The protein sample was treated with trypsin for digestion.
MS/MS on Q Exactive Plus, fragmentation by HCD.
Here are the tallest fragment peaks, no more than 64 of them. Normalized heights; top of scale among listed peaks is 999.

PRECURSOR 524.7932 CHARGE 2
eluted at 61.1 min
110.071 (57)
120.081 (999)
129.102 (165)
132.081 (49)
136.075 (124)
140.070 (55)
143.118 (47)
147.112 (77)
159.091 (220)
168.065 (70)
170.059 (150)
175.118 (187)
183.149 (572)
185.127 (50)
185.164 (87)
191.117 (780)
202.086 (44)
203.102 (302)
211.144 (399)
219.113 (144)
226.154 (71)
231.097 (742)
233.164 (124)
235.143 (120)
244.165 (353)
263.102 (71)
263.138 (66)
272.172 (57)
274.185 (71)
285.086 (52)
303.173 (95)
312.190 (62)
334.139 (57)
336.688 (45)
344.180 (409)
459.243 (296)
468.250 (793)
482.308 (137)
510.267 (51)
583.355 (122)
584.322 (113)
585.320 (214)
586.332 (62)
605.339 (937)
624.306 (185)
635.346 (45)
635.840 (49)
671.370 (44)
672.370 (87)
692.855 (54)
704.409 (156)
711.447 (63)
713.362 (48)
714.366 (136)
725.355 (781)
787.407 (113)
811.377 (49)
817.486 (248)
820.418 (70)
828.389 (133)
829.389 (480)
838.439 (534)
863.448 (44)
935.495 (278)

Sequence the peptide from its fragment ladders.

Precursor: m/z 524.7932; charge: 2+; neutral mass: 1047.572 Da.

y series (read from the C-terminus; start 19.018, water plus a proton):
y1 175.118: +156.100 = R
y(n) 510.267: +335.149 = a gap of unknown composition
y(n) 624.306: +114.039 = N
y(n) 725.355: +101.049 = T
y(n) 838.439: +113.084 = L/I
y(n) 935.495: +97.056 = P
Gap between the last y ion and the whole peptide (MH+): 113.08 = L/I

Result: LPLTN[gap 335.149]R, incomplete where a mass is shown. Mass does not tell L from I, so L stands for either.

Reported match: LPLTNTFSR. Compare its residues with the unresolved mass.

335.149 Da is TFS, whose residues add up to 335.148.
Peptide mass: 1047.571 Da (calculated).

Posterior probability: 99%
Fragment matches:
120.08  immonium F
175.12  y1
183.15  a2
211.14  b2
312.19  internal PLT
459.24  y8-H2O^2
468.25  y8^2
510.27  y4
624.31  y5
725.36  y6
838.44  y7
935.50  y8